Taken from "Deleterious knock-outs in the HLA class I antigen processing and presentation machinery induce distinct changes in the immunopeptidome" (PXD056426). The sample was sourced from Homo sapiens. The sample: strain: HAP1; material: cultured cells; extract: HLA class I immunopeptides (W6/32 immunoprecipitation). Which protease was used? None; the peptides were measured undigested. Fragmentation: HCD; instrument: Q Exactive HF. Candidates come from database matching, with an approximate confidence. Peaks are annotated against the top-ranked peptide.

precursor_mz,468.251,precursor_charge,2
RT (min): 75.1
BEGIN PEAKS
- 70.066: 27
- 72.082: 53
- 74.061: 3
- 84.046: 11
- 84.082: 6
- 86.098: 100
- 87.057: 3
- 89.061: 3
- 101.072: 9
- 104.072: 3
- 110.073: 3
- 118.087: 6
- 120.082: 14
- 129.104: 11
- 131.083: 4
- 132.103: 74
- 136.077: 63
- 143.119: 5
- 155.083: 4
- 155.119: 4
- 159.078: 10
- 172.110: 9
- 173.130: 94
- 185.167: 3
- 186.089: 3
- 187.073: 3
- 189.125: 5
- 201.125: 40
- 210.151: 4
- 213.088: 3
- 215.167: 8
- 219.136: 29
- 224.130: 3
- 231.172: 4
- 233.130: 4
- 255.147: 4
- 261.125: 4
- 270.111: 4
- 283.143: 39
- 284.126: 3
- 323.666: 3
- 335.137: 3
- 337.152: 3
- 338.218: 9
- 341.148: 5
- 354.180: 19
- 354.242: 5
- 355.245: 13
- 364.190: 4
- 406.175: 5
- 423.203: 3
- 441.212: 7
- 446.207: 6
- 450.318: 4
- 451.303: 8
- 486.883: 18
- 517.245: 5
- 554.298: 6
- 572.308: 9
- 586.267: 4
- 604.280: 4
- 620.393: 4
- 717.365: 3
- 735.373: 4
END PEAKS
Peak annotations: 86.098 imm. L/I, 173.130 a2, 132.103 y1, 136.077 imm. Y, 201.125 b2, 283.143 internal-PGQ, 219.136 y2, 70.066 imm. P, 354.180 internal-PGQA, 84.046 imm. Q-NH3, 159.078 internal-AS, 101.072 imm. Q, 572.308 y6, 441.212 internal-PGQAS, 446.207 internal-YPGQ, 554.298 y6-H2O, 131.083 internal-AS-CO, 155.083 internal-PG, 364.190 b3, 233.130 internal-YP-CO, 735.373 y7, 261.125 internal-YP, 717.365 b7, 186.089 internal-GQ
Suggested sequence: SIYPGQASL (confidence 0.98)
PTMs: none
Calculated monoisotopic mass: 934.4760 Da
Explained intensity: 69%
Bonds covered: 4 of 8
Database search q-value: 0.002
Protein: Focal adhesion kinase 1 (PTK2, Q05397)
Protein positions: 759-767
Observed mass: 934.487 Da
Order not shown by the fragments: S1-I2, P4-A7